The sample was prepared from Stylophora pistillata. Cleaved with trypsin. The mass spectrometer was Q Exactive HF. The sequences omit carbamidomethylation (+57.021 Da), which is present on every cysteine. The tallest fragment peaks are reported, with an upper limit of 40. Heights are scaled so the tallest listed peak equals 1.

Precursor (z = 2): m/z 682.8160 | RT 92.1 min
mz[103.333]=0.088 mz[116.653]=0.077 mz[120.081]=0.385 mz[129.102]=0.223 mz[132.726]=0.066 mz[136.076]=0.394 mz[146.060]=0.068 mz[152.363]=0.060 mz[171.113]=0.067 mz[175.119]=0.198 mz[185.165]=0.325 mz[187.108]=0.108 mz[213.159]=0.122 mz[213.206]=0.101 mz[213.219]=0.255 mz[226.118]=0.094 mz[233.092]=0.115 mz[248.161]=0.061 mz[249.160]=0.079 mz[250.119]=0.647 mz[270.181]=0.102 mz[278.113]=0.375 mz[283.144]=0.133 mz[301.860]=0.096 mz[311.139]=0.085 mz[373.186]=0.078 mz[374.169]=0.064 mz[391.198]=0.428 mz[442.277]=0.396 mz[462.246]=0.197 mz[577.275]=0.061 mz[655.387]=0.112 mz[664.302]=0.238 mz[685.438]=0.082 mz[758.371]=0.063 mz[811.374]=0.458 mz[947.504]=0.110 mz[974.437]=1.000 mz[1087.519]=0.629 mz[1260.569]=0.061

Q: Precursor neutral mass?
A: 1363.617 Da, i.e. (m/z − 1.00728) × 2.

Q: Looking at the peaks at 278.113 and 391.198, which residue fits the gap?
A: The observed gap, 113.085, agrees with the residue mass of leucine or isoleucine (L/I), 113.084.

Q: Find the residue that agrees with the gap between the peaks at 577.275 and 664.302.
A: Observed 87.027, residue mass 87.032, matched to serine (S).

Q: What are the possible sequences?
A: NYLYFSDWTR [firm]

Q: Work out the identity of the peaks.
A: 175.119 [y1] | 462.246 [y3] | 577.275 [y4] | 664.302 [y5] | 811.374 [y6] | 974.437 [y7] | 1087.519 [y8] | 278.113 [b2] | 391.198 [b3] | 373.186 [b3-H2O] | 374.169 [b3-NH3] | 250.119 [a2] | 283.144 [int YF-CO] | 311.139 [int YF] | 120.081 [imm(F)] | 136.076 [imm(Y)]